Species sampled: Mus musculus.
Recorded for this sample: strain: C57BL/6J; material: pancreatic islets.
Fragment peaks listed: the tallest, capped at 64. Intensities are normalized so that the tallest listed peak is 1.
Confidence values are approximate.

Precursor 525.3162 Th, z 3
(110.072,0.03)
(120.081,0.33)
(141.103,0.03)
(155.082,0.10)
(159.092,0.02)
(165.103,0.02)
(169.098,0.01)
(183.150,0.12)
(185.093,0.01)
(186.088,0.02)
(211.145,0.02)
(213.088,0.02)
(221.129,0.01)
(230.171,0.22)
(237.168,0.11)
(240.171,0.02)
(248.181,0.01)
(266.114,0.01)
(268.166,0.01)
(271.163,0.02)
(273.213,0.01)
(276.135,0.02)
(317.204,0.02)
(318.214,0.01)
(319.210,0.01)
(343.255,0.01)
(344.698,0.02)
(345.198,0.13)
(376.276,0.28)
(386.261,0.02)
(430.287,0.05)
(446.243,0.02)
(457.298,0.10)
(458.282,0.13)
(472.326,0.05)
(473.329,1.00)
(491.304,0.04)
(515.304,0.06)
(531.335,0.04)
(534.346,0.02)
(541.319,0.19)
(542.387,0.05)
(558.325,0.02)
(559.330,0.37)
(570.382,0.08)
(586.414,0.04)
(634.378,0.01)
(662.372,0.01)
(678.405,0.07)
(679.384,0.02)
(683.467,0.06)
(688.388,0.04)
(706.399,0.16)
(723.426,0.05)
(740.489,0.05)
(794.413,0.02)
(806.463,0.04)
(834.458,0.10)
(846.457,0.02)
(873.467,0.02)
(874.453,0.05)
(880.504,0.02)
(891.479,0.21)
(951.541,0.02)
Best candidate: [+229.1629]-N[+0.9840]LTFQGPLPK[+229.1629] (confidence 0.99)
Theoretical neutral mass: 1572.9281 Da; Precursor mass error: -0.9 ppm; Neutral mass: 1572.927 Da; Stretches of unproven order: none
Annotation: [(120.081, "immonium F"), (155.082, "GP internal"), (183.150, "PL-CO internal"), (186.088, "QG internal"), (211.145, "PL internal"), (230.171, "tag ion"), (237.168, "y2++"), (268.166, "GPL internal"), (276.135, "FQ internal"), (317.204, "a1"), (345.198, "b1"), (376.276, "y1"), (430.287, "a2"), (458.282, "b2"), (473.329, "y2"), (531.335, "a3"), (541.319, "b3-H2O"), (559.330, "b3"), (586.414, "y3"), (678.405, "a4"), (683.467, "y4"), (688.388, "b4-H2O"), (706.399, "b4"), (740.489, "y5"), (806.463, "a5"), (834.458, "b5"), (873.467, "b6-H2O"), (874.453, "b6-NH3"), (891.479, "b6")]